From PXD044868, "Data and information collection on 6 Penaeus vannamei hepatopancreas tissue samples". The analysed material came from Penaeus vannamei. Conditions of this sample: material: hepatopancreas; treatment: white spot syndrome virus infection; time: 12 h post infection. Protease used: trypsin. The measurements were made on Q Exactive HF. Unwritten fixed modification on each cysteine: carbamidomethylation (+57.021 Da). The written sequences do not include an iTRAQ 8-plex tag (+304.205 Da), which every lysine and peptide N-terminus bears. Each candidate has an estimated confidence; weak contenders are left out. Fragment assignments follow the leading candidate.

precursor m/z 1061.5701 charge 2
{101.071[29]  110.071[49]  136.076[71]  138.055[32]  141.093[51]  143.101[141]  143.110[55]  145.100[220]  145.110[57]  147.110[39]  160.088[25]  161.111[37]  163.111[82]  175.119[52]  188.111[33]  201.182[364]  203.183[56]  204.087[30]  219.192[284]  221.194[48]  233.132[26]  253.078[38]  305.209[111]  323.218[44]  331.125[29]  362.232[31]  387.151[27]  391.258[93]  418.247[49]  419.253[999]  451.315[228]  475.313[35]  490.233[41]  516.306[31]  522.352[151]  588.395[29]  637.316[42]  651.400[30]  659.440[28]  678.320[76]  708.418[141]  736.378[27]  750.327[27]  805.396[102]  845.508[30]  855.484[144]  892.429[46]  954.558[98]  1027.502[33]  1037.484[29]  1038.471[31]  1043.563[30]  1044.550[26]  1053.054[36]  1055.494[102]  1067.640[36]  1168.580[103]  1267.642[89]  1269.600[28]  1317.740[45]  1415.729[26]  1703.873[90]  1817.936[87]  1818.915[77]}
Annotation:
136.08 imm. Y
305.21 tag ion
387.15 int. PSSD
391.26 a1
419.25 b1
451.32 y1
516.31 b2
522.35 y2
651.40 y3
708.42 y4
805.40 b5
855.48 y5
892.43 b6
954.56 y6
1027.50 a7
1037.48 b7-H2O
1038.47 b7-NH3
1053.05 parent-NH3 2+
1055.49 b7
1067.64 y7
1168.58 b8
1267.64 b9
1317.74 y9
1415.73 y10-NH3
1703.87 y13
Proposed sequence: NPSSDSYIVFGEAK [confident]
Modifications: only the fixed ones; Molecular formula: C81[13C]14H148N22[15N]2O30; Monoisotopic mass: 2121.1204 Da; Share of listed intensity explained: 54%; Bonds covered: 11 of 13; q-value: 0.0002; Precursor neutral mass: 2121.126 Da